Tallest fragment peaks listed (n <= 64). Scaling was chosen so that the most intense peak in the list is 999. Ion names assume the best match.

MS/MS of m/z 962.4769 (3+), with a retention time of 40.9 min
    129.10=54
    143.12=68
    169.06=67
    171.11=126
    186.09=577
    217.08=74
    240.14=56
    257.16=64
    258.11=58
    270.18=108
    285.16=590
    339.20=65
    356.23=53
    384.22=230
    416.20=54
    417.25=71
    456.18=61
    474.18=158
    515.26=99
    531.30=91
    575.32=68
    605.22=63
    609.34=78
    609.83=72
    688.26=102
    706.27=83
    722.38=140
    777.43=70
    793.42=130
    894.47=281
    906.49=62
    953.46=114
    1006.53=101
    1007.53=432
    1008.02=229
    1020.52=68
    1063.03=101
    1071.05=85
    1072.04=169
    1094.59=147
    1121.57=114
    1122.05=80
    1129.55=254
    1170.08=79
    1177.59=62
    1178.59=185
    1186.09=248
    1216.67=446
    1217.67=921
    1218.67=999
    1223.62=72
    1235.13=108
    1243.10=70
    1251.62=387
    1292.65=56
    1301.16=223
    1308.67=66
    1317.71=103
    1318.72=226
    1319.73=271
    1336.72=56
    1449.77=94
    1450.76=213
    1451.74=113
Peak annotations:
mz,ion
129.10,y1-H2O
169.06,b2-NH3
186.09,b2
217.08,internal-ES
257.16,a3
285.16,b3
356.23,a4
384.22,b4
515.26,b5
575.32,y5
722.38,y6
793.42,y7
894.47,y8
1007.53,y18 2+
1063.03,y19-H2O 2+
1072.04,y19 2+
1094.59,y10
1129.55,y20 2+
1177.59,y21-NH3 2+
1186.09,y21 2+
1223.62,y11
1243.10,y22-NH3 2+
1251.62,y22 2+
1292.65,y23-NH3 2+
1301.16,y23 2+
1318.72,y12-H2O
1319.73,y12-H2O isotope
1336.72,y12
1451.74,y13
Sequence: ANVVMLDEPTNHLDLESITAFNNSLK
How sure: 90%
Formula: C125H201N33O43S
Calculated monoisotopic mass: 2884.4277 Da
Error: -6.5 ppm
Cleavages seen: 15 of 25
From protein: Probable ATP-binding protein YbiT (Celly_2667, F0R9Y9)
Residues: 458-483
Organism: Cellulophaga lytica
Precursor neutral mass: 2884.409 Da
Residues the ladder does not order: A1-N2, P9-L13, S17-I18, N22-K26

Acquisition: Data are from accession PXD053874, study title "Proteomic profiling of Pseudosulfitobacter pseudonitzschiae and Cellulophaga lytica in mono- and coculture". The study covers Cellulophaga lytica and Pseudosulfitobacter pseudonitzschiae. Cells harvested from RMAR agar plates, lysed in SDS/DTT buffer by sonication, digested using protein aggregation capture on microparticles; nano-LC (nLC1000) Orbitrap Exploris 480 data-dependent MS/MS, label-free quantification with MaxQuant. The protein sample was treated with trypsin for digestion. Run on Orbitrap Exploris 480, fragmented with HCD.